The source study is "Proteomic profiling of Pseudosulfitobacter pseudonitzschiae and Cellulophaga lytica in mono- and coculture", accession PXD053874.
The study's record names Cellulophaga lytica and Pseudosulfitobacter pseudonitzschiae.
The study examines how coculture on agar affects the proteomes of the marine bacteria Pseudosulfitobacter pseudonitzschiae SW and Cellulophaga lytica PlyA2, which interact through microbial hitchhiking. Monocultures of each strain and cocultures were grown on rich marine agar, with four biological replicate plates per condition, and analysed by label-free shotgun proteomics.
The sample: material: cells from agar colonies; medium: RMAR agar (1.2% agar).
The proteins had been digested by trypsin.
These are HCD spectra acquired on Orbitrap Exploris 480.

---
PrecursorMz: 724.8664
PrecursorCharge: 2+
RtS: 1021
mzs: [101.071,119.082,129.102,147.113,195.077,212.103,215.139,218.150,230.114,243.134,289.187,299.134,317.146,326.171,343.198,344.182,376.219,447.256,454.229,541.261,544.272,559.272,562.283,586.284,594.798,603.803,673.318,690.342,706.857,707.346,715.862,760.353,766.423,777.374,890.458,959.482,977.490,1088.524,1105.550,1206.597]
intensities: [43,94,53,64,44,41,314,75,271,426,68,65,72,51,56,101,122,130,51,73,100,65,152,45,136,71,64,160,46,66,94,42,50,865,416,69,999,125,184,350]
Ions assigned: 147.113: y1 +K, 218.150: y2 +A, 289.187: y3 +A, 376.219: y4 +S, 447.256: y5 +A, 562.283: y6 +D, 690.342: y7 +Q, 777.374: y8 +S, 890.458: y9 +L, 977.490: y10 +S, 1105.550: y11 +Q, 1206.597: y12 +T, 603.803: y12 2+, 243.134: b2 +LE, 344.182: b3 +T, 559.272: b5 +QS, 129.102: y1-H2O, 544.272: y6-H2O, 673.318: y7-NH3, 760.353: y8-NH3, 959.482: y10-H2O, 1088.524: y11-NH3, 594.798: y12-H2O 2+, 326.171: b3-H2O, 454.229: b4-H2O, 541.261: b5-H2O, 215.139: a2, 715.862: precursor-H2O 2+, 212.103: internal TQ-H2O, 230.114: internal TQ, 299.134: internal TQS-H2O, 317.146: internal TQS, 101.071: immonium Q
Assignment: LETQSLSQDASAAK - 0.99
Modified residues: none
Formula: C59H101N17O25
Theoretical neutral mass: 1447.7155 Da
Matched intensity: 94%
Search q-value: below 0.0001
Species: Cellulophaga lytica
Observed mass: 1447.718 Da